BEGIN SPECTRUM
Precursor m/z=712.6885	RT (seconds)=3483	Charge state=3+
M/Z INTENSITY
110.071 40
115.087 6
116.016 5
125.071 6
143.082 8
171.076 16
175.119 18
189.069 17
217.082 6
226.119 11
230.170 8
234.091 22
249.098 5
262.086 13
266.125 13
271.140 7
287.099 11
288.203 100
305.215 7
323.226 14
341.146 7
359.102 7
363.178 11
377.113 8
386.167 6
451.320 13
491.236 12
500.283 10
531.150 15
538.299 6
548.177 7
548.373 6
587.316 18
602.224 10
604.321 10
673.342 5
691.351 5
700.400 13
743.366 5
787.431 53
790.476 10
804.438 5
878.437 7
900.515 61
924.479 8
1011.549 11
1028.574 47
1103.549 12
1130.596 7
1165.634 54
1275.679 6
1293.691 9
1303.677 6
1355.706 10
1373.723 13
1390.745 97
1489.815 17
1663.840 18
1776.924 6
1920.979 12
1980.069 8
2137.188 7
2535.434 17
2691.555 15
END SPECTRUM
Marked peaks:
175.12  y1 +R
288.20  y2 +I
500.28  y4 +PD
587.32  y5 +S
700.40  y6 +I
787.43  y7 +S
900.52  y8 +L
1028.57  y9 +Q
1165.63  y10 +H
1293.69  y11 +Q
1390.75  y12 +P
1489.82  y13 +V
262.09  b2 +C[+57.0215]T
377.11  b3 +D
548.18  b5 +NG
1011.55  y9-17
1275.68  y11-18
1373.72  y12-17
359.10  b3-18
531.15  b5-17
234.09  a2
217.08  int(TD)
226.12  int(PQ)
266.13  int(QH)
271.14  int(NGV)
287.10  int(DNG)
363.18  int(PQH)
386.17  int(DNGV)
491.24  int(PQHQ)
604.32  int(PQHQL)
691.35  int(PQHQLS)
110.07  immonium H
Proposed sequence: C[+57.0215]TDNGVVPQHQLSISPDIR
Match confidence: 0.99
Mods: carbamidomethylation on C1
Formula: C89H146N28O31S
Precursor mass error: +0.3 ppm
Order taken from the database: C1-T2, N4-G5, P16-D17

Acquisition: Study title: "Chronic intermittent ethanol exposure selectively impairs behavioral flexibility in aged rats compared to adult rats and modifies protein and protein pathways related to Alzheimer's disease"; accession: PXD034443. Source species: Rattus norvegicus. Experimental condition: material: hippocampus; time: young adult (8 weeks old at start); tmt mix: ethanol gavage and water gavage rats; fraction: 9. Enzyme: trypsin. Mass spectrometer used: Q Exactive HF.